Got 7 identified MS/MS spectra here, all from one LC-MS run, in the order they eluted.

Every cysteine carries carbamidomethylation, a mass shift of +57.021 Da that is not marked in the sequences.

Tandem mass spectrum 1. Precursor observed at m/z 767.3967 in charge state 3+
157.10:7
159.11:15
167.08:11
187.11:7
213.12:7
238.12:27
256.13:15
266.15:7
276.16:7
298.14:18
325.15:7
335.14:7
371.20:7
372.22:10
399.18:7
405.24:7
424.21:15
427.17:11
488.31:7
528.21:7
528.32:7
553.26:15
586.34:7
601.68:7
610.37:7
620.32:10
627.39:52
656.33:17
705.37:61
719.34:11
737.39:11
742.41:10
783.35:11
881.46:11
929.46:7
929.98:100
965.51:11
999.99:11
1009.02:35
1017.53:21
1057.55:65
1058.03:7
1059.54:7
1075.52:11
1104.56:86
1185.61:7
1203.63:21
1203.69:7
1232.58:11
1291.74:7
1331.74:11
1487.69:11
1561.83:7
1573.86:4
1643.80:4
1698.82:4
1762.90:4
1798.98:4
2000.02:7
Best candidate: VSPSAPAEETKVSSSTDVRPQK
Est. probability: 99%
PTMs: none | Monoisotopic mass: 2299.1656 Da
Identified fragments: 159.11 is a2; 187.11 is b2; 256.13 is internal PSA; 266.15 is b3-H2O; 298.14 is internal PAE; 371.20 is b4; 372.22 is y3; 424.21 is b5-H2O; 528.32 is y4; 553.26 is internal PSAPAE; 610.37 is y5-NH3; 627.39 is y5; 656.33 is internal PAEETK; 705.37 is y20+++; 742.41 is y6; 881.46 is y16++; 929.98 is y17++; 965.51 is y18++; 999.99 is y19-H2O++; 1009.02 is y19++; 1017.53 is y9; 1057.55 is y20++; 1104.56 is y10; 1185.61 is y11-H2O; 1203.63 is y11; 1331.74 is y12; 1561.83 is y14; 2000.02 is y19-NH3

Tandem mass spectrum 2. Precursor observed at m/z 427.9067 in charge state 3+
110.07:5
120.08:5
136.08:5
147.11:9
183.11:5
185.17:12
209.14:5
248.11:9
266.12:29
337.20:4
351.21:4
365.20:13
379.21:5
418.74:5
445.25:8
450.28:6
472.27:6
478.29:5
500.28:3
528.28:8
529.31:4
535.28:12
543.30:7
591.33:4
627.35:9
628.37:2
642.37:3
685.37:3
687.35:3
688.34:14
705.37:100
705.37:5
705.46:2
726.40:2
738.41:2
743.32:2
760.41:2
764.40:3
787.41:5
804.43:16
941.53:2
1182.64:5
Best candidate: VIGAHVPYGVRN
Est. probability: 90%
PTMs: none | Monoisotopic mass: 1280.6990 Da
Identified fragments: 110.07 is imm H; 136.08 is imm Y; 185.17 is a2; 266.12 is internal GAH; 365.20 is internal GAHV; 379.21 is internal IGAH; 445.25 is y4; 450.28 is a5; 478.29 is b5; 535.28 is y10++; 688.34 is y6-NH3; 705.37 is y6; 787.41 is y7-NH3; 804.43 is y7; 1182.64 is y11

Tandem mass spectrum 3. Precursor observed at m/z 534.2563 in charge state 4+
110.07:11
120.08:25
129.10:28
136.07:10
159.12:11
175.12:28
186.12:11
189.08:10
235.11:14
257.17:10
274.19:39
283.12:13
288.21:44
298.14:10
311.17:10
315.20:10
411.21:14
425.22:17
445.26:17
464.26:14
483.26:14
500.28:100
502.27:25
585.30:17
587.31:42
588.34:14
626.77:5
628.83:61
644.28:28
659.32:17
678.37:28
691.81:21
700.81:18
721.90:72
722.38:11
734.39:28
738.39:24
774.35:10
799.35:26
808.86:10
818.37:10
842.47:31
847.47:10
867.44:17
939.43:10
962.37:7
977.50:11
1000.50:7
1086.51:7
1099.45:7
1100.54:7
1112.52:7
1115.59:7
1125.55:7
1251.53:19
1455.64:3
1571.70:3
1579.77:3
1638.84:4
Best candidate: SDSHTRDYHTSLFSPEVR
Est. probability: 90%
PTMs: none | Monoisotopic mass: 2132.9875 Da
Identified fragments: 110.07 is imm H; 120.08 is imm F; 175.12 is y1; 257.17 is y2-NH3; 274.19 is y2; 483.26 is y4-NH3; 500.28 is y4; 587.31 is y5; 644.28 is b11++; 659.32 is y11-H2O++; 691.81 is b12-H2O++; 700.81 is b12++; 734.39 is y6; 774.35 is b13++; 799.35 is b7; 808.86 is b14-H2O++; 847.47 is y7; 1099.45 is b9

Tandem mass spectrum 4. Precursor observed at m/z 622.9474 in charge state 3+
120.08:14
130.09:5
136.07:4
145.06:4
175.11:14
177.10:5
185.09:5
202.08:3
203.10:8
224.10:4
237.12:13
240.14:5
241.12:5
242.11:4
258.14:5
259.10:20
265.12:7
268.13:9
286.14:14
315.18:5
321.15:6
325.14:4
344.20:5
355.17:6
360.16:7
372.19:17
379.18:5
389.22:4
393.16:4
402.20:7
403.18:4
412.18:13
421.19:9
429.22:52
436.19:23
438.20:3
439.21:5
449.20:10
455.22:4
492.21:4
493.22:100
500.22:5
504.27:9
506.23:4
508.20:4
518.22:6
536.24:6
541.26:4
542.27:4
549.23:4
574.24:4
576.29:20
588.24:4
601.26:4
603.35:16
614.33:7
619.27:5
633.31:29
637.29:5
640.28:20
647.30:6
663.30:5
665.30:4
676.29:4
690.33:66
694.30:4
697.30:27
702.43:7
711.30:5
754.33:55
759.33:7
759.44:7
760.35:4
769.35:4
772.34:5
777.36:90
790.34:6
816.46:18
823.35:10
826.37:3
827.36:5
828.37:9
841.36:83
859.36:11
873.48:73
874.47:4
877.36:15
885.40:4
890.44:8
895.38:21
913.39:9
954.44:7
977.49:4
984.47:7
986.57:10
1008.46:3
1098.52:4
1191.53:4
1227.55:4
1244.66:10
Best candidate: TTTYSTGGGSLSGGFGGGM[+15.9949]R
Est. probability: 99%
PTMs: oxidation on M19 | Monoisotopic mass: 1865.8214 Da
Identified fragments: 120.08 is imm F; 136.07 is imm Y; 185.09 is b2-H2O; 202.08 is internal GGS; 203.10 is b2; 259.10 is internal GGGS; 286.14 is b3-H2O; 315.18 is y3-CH4SO; 379.18 is y3; 412.18 is y9-H2O++; 421.19 is y9++; 429.22 is y5-CH4SO; 436.19 is y4; 449.20 is b4-H2O; 493.22 is y5; 536.24 is b5-H2O; 576.29 is y6-CH4SO; 633.31 is y7-CH4SO; 637.29 is b6-H2O; 640.28 is y6; 690.33 is y8-CH4SO; 694.30 is b7-H2O; 697.30 is y7; 754.33 is y8; 769.35 is b8; 777.36 is y9-CH4SO; 823.35 is y9-H2O; 826.37 is b9; 841.36 is y9; 890.44 is y10-CH4SO; 895.38 is b10-H2O; 913.39 is b10; 954.44 is y10; 1008.46 is b11-H2O; 1098.52 is y12; 1227.55 is b14

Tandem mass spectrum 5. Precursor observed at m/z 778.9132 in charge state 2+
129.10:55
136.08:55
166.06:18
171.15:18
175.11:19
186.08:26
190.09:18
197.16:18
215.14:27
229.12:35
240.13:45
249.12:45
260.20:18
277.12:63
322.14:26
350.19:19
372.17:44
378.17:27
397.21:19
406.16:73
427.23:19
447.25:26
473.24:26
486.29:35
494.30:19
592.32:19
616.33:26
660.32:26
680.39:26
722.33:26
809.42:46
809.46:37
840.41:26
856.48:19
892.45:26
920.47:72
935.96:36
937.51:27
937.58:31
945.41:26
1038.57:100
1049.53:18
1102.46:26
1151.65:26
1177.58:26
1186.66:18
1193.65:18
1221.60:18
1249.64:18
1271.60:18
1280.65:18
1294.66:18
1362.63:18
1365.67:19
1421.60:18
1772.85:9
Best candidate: FEEITKEVSAYIK
Est. probability: 90%
PTMs: none | Monoisotopic mass: 1555.8134 Da
Identified fragments: 136.08 is imm Y; 249.12 is a2; 260.20 is y2; 322.14 is internal SAY; 372.17 is internal EEI; 378.17 is a3; 406.16 is b3; 494.30 is y4; 680.39 is y6; 1038.57 is y9; 1151.65 is y10

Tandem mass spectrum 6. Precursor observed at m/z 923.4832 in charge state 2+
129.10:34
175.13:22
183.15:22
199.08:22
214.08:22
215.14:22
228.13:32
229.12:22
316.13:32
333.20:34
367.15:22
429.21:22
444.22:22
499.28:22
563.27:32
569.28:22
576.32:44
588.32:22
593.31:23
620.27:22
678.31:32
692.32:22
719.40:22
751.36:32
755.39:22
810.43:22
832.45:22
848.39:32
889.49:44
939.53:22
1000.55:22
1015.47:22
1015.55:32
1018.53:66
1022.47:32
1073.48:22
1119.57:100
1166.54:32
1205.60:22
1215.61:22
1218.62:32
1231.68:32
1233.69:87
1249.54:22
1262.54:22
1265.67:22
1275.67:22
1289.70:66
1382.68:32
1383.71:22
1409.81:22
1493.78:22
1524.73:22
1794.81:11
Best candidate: LSVEQAVTEGLVGTEWK
Est. probability: 90%
PTMs: none | Monoisotopic mass: 1844.9520 Da
Identified fragments: 129.10 is y1-H2O; 333.20 is y2; 444.22 is y3-H2O; 810.43 is b8-H2O; 832.45 is y7; 889.49 is y8; 1018.53 is y9; 1119.57 is y10; 1218.62 is y11; 1265.67 is b13-H2O; 1289.70 is y12

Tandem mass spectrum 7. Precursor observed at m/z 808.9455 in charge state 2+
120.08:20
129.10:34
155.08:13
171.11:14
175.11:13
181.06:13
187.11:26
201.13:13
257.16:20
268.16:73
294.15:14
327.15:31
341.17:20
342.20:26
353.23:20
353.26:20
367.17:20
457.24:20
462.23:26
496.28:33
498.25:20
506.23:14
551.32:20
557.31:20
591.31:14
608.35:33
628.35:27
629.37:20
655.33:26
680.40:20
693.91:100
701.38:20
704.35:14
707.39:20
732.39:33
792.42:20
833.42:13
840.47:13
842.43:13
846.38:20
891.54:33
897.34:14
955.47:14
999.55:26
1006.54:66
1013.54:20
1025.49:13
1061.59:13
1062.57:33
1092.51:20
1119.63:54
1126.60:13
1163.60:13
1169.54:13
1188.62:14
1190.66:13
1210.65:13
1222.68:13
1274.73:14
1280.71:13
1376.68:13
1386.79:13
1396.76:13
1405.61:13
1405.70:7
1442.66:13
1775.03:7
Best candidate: ETPGLIDALVGYIQK
Est. probability: 90%
PTMs: none | Monoisotopic mass: 1615.8821 Da
Identified fragments: 129.10 is y1-H2O; 268.16 is internal PGL; 462.23 is internal GYIQ; 498.25 is b5; 551.32 is y4; 591.31 is y5-NH3; 608.35 is y5; 693.91 is y13++; 891.54 is y8; 1006.54 is y9; 1119.63 is y10; 1386.79 is y13

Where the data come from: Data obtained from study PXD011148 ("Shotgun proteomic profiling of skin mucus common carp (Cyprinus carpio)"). This one is from Cyprinus carpio. Conditions of this sample: material: skin mucus; treatment: Ichthyophthirius multifiliis exposure by cohabitation; time: 1 day post-exposure; group: exposed 1 day. Digestion protease: trypsin. Instrument: TripleTOF 5600.